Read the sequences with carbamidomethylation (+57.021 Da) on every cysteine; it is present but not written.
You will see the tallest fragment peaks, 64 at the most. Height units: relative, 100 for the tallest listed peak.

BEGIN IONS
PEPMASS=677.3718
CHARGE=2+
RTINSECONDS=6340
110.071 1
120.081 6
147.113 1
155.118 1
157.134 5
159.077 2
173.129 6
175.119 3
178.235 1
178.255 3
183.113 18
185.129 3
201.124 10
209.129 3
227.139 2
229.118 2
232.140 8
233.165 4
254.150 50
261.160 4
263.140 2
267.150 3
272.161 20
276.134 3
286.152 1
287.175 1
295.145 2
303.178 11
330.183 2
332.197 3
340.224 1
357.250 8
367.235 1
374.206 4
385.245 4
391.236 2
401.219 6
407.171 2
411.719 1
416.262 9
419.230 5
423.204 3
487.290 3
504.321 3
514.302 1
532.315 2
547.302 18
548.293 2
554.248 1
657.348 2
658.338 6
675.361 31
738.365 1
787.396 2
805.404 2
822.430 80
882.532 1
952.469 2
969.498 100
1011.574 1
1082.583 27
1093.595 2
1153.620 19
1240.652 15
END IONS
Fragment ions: 175.119 y1; 232.140 y2; 303.178 y3; 416.262 y4; 547.302 y5; 675.361 y6; 822.430 y7; 411.719 y7++; 969.498 y8; 1082.583 y9; 1153.620 y10; 1240.652 y11; 201.124 b2; 272.161 b3; 385.245 b4; 532.315 b5; 286.152 y3-NH3; 658.338 y6-NH3; 805.404 y7-NH3; 952.469 y8-NH3; 183.113 b2-H2O; 254.150 b3-H2O; 367.235 b4-H2O; 514.302 b5-H2O; 173.129 a2; 357.250 a4; 504.321 a5; 157.134 internal AL-CO; 159.077 internal SA; 185.129 internal AL; 233.165 internal LF-CO; 261.160 internal LF; 267.150 internal FF-CO; 276.134 internal FQ; 295.145 internal FF; 332.197 internal ALF; 419.230 internal SALF; 423.204 internal FFQ; 120.081 imm. F
Putative peptide: LSALFFQMLAGR [secure, 99%]
Modified residues: none; Chemical formula: C63H100N16O15S; Monoisotopic mass: 1352.7275 Da; Explained intensity: 91%; Neutral mass: 1352.729 Da

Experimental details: The sample derives from Moorella thermoacetica ATCC 39073. Conditions of this sample: strain: ATCC 39073. The digest was prepared with trypsin. Note that the data were acquired on Orbitrap Fusion Lumos with HCD fragmentation.